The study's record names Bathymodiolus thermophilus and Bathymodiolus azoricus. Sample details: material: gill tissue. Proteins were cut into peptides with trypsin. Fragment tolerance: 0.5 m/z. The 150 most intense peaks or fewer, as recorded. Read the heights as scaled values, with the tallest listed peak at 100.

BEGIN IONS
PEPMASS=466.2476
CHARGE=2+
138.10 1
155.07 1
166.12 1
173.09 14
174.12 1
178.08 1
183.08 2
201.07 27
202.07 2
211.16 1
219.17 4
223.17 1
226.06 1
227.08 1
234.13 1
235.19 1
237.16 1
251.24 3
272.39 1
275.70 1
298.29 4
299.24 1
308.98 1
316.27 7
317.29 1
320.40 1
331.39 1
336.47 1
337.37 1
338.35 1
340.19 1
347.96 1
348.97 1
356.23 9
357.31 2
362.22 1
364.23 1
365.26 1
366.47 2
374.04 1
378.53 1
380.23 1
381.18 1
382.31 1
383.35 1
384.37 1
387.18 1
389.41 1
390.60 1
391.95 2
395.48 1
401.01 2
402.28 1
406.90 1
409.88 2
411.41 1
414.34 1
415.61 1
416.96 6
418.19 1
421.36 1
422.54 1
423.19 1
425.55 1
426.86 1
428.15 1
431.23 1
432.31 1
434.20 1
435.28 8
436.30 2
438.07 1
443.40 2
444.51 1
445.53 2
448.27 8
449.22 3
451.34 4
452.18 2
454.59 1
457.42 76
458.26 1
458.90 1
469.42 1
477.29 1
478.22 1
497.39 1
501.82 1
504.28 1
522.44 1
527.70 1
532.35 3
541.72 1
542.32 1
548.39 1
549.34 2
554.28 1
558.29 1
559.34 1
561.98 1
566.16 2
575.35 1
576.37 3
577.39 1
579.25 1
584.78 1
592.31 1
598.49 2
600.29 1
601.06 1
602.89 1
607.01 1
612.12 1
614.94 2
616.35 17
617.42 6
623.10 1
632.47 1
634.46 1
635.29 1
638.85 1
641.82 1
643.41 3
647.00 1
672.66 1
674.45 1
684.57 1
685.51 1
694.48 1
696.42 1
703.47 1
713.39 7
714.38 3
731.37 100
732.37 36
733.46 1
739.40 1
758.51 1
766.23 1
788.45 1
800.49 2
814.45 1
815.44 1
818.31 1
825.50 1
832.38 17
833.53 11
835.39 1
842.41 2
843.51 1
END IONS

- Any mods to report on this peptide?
  None.

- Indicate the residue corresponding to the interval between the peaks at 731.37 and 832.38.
  The gap is 101.01, which matches threonine (T), residue mass 101.05.

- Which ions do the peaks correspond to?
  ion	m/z
y2	219.17
y3	356.23
y5	616.35
y6	731.37
y7	832.38
y7++	416.96
b2	201.07
b3	316.27
b5	576.37
y4-H2O	451.34
y5-H2O	598.49
b3-H2O	298.29
a2	173.09
a4	435.28
p-H2O++	457.42
y3 isotope	357.31
b5 isotope	577.39
y5 isotope	617.42
y6 isotope	732.37
y7 isotope	833.53

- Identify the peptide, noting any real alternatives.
  VTDFIHSL (99%)

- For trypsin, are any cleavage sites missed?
  None were missed.